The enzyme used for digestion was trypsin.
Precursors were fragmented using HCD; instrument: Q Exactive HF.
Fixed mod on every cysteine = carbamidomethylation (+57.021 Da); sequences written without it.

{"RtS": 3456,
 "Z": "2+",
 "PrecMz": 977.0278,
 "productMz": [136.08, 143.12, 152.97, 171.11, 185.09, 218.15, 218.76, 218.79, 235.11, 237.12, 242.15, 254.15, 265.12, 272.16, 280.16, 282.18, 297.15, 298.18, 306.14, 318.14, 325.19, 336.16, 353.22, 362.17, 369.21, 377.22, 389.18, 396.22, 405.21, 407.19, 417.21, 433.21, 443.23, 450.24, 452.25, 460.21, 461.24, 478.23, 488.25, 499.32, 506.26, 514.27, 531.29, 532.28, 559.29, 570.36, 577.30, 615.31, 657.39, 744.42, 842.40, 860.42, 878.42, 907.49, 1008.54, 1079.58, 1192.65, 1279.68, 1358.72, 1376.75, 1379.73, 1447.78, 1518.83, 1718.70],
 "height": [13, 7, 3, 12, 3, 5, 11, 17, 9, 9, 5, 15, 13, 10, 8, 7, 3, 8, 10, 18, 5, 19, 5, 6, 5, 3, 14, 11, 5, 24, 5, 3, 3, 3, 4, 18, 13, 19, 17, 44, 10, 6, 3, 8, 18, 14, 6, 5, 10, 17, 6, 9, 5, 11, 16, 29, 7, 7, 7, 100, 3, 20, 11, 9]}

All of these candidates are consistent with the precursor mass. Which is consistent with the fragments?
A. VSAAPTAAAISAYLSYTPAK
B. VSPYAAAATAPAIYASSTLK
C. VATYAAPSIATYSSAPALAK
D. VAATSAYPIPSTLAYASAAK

Candidate C, VATYAAPSIATYSSAPALAK. Number of matched b and y ions: 1 for A, 0 for B, 17 for C and 5 for D.

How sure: 90%
What each peak is:
y14+ 1376.75
y5+ 499.32
y11+ 1079.58
ATYA internal 407.19
y15+ 1447.78
ATY internal 336.16
ATY-H2O internal 318.14
b6-H2O+ 559.29
y8+ 744.42
b5-H2O+ 488.25
y10+ 1008.54
b3-H2O+ 254.15
y6+ 570.36
imm(Y) 136.08
TY internal 265.12
b2+ 171.11
y9+ 907.49
y16+ 1518.83
b3+ 272.16
y7+ 657.39
b5+ 506.26
YAA internal 306.14
YA internal 235.11
TY-CO internal 237.12
PSI-H2O internal 280.16
PSI internal 298.18
a2+ 143.12
y14-H2O+ 1358.72
y13+ 1279.68
y12+ 1192.65
PAL internal 282.18
b6+ 577.30
APAL internal 353.22
APSI internal 369.21
y2+ 218.15
b4-H2O+ 417.21
y11-H2O++ 531.29
PS internal 185.09